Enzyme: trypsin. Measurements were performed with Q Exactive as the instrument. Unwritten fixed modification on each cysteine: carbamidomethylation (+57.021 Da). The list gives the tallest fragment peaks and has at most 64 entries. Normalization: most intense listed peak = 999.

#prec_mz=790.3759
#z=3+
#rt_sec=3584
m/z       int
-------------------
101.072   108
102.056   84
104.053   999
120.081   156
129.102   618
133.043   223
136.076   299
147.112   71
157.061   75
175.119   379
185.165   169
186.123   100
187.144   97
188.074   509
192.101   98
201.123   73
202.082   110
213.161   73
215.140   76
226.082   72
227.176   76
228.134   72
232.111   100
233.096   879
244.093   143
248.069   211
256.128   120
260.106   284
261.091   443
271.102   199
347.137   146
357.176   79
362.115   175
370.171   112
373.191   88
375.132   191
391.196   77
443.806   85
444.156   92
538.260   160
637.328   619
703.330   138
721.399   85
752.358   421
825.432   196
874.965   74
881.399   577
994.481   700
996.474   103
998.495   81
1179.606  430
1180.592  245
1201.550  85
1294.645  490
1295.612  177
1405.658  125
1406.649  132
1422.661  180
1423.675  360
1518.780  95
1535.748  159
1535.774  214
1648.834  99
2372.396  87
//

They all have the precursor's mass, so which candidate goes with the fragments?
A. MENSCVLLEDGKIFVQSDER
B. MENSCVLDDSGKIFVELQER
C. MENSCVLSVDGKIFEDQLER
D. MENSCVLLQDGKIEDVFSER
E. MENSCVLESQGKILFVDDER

Answer: D

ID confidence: 0.99
Peak labels: y1 at 175.119, y3 at 391.196, y4 at 538.260, y5 at 637.328, y6 at 752.358, y7 at 881.399, y8 at 994.481, y10 at 1179.606, y11 at 1294.645, y12 at 1422.661, y13 at 1535.774, y14 at 1648.834, b2 at 261.091, b3 at 375.132, y12-17 at 1405.658, y12-17(2+) at 703.330, b4-18 at 444.156, a2 at 233.096, a3 at 347.137, VL-28 internal at 185.165, GK internal at 186.123, NS internal at 202.082, VL internal at 213.161, EN-18 internal at 226.082, LL internal at 227.176, CV-28 internal at 232.111, EN internal at 244.093, SC internal at 248.069, CV internal at 260.106, LQD internal at 357.176, NSC internal at 362.115, CVL internal at 373.191, Imm-Q at 101.072, Imm-E at 102.056, Imm-M at 104.053, Imm-F at 120.081, Imm-C(cam) at 133.043, y12-17+i at 1406.649